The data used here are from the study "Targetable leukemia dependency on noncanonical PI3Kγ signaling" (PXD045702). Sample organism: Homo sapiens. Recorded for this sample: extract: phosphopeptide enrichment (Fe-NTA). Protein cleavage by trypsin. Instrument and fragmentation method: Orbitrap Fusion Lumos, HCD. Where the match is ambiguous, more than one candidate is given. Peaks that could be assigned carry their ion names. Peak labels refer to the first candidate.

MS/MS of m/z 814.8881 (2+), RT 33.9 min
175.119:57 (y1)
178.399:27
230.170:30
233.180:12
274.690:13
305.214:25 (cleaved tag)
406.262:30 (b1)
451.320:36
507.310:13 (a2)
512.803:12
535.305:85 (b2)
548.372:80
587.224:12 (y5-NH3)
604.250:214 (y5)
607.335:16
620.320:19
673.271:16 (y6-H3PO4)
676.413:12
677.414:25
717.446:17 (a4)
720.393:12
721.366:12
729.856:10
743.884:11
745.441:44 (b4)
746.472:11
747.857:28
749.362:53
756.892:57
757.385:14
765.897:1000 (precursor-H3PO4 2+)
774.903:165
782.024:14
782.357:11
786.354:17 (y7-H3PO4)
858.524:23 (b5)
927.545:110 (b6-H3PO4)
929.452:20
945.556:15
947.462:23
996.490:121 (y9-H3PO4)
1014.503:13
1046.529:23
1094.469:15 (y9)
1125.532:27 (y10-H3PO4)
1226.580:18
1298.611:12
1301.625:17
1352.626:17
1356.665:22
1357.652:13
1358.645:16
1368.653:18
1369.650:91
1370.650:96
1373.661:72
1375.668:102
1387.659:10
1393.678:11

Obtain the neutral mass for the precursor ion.
The calculation (m/z − 1.00728) × 2 returns 1627.762 Da.

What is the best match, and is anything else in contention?
[+304.2071]-TEPLIS[+79.9663]PGC[+57.0215]DR
Chance of being right: 0.99
Other contenders: none found

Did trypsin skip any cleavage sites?
Count: 0.

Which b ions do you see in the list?
b1, b2, b4 and b5.

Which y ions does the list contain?
y1, y5 and y9.